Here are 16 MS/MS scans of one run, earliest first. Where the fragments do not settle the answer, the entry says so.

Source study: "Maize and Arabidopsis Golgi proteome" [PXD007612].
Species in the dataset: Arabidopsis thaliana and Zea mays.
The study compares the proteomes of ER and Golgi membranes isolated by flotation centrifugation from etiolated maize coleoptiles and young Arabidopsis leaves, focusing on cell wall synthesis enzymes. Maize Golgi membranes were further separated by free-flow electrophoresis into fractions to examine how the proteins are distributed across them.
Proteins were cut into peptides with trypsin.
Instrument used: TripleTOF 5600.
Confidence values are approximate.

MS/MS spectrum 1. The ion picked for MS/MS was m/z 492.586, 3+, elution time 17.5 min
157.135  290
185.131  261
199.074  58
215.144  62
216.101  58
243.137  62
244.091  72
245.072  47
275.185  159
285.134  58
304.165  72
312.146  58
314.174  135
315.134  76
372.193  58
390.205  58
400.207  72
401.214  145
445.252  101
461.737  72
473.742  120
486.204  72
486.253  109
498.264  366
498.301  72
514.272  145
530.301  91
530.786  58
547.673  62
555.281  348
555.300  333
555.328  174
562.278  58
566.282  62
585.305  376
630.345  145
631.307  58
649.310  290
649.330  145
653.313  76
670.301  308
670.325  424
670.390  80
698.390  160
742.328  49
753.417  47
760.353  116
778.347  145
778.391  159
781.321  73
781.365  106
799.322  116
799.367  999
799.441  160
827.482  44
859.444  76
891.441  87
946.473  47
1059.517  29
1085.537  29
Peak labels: 390.205 [y4], 562.278 [y6], 649.310 [y7], 778.347 [y8], 891.441 [y9], 314.174 [b3], 514.272 [b5], 585.305 [b6], 698.390 [b7], 372.193 [y4-18], 631.307 [y7-18], 760.353 [y8-18], 670.390 [a7], 244.091 [internal DAG], 315.134 [internal NEA]
Match: AKNEAALESATDAGK [0.95]
Explained intensity: 23% | Bond coverage: 7 of 14

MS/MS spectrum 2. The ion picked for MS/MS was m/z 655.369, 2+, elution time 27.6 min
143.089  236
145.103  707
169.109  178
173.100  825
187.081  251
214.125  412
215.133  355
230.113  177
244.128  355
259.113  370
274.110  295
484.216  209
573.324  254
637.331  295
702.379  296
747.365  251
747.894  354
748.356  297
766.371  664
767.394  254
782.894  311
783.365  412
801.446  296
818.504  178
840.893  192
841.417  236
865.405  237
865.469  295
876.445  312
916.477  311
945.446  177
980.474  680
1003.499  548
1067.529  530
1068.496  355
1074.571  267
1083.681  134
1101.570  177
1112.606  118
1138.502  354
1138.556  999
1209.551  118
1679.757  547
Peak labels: no ion series assigned
Match: unassigned
Part of the spectrum fits: TAASDVEEM(ox)ITK (2+), giving 244.128 [b3], 637.331 [y5], 766.371 [y6], 980.474 [y8], 1209.551 [y11]

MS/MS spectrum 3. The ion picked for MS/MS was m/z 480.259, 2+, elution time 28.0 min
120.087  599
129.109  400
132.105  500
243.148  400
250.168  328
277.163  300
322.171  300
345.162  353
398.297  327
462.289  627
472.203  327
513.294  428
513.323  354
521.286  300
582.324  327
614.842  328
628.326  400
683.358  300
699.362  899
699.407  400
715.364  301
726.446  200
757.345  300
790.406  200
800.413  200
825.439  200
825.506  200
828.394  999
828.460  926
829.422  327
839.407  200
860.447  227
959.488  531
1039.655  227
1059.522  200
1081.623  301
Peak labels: 132.105 [y1], 860.447 [y8], 513.294 [b5], 628.326 [b6], 699.362 [b7], 828.394 [b8], 800.413 [a8], 959.488 [precursor]
Match: VKGIDDAEL [0.90]
Explained intensity: 30% | Bond coverage: 5 of 8 | From protein: Uncharacterized protein (LOC100278634, B6UBM9)

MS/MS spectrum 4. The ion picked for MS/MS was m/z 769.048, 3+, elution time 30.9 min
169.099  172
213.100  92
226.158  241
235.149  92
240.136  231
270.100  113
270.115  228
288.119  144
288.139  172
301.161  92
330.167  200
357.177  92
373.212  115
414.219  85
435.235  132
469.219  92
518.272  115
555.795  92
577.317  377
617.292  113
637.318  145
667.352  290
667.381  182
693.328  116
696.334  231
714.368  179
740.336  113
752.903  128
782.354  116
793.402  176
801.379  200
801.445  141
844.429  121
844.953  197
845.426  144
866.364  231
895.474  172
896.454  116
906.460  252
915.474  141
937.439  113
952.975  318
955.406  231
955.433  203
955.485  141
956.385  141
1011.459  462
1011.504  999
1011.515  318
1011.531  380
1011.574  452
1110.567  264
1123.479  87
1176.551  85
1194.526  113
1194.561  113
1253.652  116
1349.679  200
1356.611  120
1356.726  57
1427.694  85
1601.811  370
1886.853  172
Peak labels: 801.445 [y6], 518.272 [y8^2], 696.334 [y12^2], 752.903 [y13^2], 1601.811 [y14], 844.953 [y15^2], 895.474 [y16^2], 952.975 [y17^2], 288.119 [b3], 617.292 [b6], 801.379 [b8], 1011.504 [b10], 1886.853 [y17-18], 270.115 [b3-18], 896.454 [b9-18], 330.167 [internal TLD]
Match: GETLDTSPLPGSDSFEANRRR [0.95]
Explained intensity: 32% | Bond coverage: 10 of 20

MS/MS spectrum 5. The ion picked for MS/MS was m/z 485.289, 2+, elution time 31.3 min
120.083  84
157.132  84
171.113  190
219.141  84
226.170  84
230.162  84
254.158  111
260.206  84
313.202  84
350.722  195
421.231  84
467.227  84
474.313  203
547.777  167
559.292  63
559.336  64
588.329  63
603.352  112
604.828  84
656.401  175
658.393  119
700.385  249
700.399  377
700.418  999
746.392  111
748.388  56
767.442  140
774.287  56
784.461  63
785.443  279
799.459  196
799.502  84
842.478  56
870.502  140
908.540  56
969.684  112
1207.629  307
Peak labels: 474.313 [y4], 603.352 [y5], 700.399 [y6], 799.459 [y7], 870.502 [y8], 171.113 [b2]
Match: VAVPESVLR [0.90]
Explained intensity: 22% | Bond coverage: 5 of 8

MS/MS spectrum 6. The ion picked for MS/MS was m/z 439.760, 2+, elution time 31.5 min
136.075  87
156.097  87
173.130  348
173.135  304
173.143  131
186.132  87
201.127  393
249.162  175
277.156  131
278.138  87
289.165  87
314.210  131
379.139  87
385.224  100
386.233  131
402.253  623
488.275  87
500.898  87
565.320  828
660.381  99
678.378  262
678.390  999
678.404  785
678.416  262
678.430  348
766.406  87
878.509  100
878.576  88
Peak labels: no ion series assigned
Match: unassigned

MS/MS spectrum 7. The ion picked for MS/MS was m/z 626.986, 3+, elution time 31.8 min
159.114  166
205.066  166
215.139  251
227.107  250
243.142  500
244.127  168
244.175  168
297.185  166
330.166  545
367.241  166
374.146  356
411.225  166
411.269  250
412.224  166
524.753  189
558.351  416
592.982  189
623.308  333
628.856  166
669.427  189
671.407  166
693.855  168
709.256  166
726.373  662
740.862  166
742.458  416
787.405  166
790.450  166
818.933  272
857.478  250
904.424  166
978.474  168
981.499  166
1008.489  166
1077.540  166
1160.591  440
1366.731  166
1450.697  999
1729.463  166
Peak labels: 558.351 [y5], 671.407 [y6], 742.458 [y7], 857.478 [y8], 1077.540 [y10], 1450.697 [y13], 818.933 [y15^2], 243.142 [b2], 330.166 [b3], 411.225 [b4-18], 215.139 [a2], 205.066 [internal M(ox)G], 227.107 [internal PE], 709.256 [internal PEM(ox)GYD]
Match: LESVPEM(ox)GYDALASKPR [0.95]
Explained intensity: 47% | Bond coverage: 8 of 16 | From protein: Long-chain-fatty-acid--CoA ligase (LOC103632349, A0A096PQY2)

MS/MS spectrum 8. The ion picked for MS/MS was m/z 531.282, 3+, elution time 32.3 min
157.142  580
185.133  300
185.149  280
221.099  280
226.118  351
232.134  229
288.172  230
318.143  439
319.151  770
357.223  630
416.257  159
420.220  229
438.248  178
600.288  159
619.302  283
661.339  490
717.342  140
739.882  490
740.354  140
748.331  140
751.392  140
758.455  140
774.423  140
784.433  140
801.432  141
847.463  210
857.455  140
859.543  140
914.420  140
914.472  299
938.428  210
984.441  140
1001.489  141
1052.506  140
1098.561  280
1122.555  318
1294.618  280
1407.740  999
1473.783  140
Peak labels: no ion series assigned
Match: no confident match

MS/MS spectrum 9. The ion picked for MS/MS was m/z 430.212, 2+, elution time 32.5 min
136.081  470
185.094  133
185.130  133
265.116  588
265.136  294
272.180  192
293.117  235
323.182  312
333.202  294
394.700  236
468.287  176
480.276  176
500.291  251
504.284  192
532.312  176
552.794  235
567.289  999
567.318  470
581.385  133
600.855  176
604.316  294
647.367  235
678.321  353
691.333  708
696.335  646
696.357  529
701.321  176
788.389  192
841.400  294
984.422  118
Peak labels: no ion series assigned
Match: none found

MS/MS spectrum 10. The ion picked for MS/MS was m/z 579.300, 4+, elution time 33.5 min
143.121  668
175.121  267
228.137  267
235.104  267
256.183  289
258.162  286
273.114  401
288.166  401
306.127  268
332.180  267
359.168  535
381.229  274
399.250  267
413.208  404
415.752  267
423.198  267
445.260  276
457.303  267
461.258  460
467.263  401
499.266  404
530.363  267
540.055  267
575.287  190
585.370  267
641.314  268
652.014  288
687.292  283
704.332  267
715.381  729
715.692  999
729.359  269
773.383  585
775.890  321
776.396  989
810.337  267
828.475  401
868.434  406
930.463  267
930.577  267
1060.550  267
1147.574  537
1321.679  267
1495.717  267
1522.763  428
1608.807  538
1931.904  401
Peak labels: no ion series assigned
Match: no peptide assigned

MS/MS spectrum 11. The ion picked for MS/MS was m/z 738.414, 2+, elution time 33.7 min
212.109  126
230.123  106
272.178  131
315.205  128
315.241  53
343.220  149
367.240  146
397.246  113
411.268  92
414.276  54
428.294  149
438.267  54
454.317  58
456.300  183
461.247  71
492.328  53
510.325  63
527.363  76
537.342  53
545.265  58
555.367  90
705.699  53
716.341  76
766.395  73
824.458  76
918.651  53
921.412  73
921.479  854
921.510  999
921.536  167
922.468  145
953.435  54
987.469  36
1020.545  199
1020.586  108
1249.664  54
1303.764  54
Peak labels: no ion series assigned
Match: none found

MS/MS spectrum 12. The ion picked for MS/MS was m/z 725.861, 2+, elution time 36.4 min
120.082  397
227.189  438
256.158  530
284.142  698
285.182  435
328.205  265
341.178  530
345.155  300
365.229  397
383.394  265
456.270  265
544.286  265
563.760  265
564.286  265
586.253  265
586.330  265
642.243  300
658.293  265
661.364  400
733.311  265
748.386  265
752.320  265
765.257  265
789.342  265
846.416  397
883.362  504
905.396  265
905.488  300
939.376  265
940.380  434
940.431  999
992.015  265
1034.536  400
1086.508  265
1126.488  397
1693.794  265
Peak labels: no ion series assigned
Match: unknown

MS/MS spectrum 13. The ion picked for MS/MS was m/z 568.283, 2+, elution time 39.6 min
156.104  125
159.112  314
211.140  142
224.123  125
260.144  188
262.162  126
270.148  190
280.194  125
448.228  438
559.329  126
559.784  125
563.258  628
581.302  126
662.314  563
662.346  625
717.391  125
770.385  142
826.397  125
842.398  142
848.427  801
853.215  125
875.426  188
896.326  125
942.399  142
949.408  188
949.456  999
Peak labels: 448.228 [y3], 563.258 [y4], 662.314 [y5], 848.427 [y6], 949.456 [y7], 270.148 [b3-18], 159.112 [a2], 559.784 [precursor-17^2]
Match: SVTWVDWSR [0.98]
Explained intensity: 57% | Bond coverage: 5 of 8

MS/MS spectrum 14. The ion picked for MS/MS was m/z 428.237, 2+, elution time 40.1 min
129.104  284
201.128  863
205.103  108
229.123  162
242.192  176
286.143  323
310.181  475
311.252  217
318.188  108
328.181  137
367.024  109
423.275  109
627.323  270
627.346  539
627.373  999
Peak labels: 310.181 [y2], 423.275 [y3], 627.346 [y5], 229.123 [b2], 286.143 [b3], 129.104 [y1-18], 201.128 [a2], 205.103 [internal GF], 318.188 [internal GFL]
Match: VEGFLYK [0.85]
Explained intensity: 61% | Bond coverage: 4 of 6

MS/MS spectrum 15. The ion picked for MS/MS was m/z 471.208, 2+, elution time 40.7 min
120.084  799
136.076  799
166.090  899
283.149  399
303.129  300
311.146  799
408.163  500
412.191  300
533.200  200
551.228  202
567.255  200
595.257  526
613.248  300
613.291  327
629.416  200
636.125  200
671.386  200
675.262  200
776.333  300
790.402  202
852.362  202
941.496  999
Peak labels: 166.090 [y1], 311.146 [b2], 412.191 [b3], 613.248 [b5], 776.333 [b6], 595.257 [b5-18], 120.084 [a1], 283.149 [a2], 303.129 [internal TSN], 136.076 [imm. Y]
Match: FYTSNYF [0.80]

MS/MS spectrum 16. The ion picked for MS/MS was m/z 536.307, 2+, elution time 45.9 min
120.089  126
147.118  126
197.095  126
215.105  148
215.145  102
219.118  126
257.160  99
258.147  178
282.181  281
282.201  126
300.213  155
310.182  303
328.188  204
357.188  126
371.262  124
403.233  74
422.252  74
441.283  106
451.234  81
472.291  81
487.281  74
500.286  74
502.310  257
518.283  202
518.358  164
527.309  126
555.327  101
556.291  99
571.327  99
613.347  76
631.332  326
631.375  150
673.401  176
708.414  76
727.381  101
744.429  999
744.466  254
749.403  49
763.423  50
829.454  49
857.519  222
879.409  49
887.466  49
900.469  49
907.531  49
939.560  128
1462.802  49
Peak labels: 147.118 [y1], 502.310 [y4], 631.332 [y5], 744.429 [y6], 857.519 [y7], 215.105 [b2], 328.188 [b3], 441.283 [b4], 257.160 [y2-18], 258.147 [y2-17], 613.347 [y5-18], 727.381 [y6-17], 197.095 [b2-18], 310.182 [b3-18], 907.531 [b8-18], 527.309 [precursor-18^2], 215.145 [internal TI]
Match: (ac)-ATILENIQK [0.85]
Explained intensity: 52% | Bond coverage: 5 of 8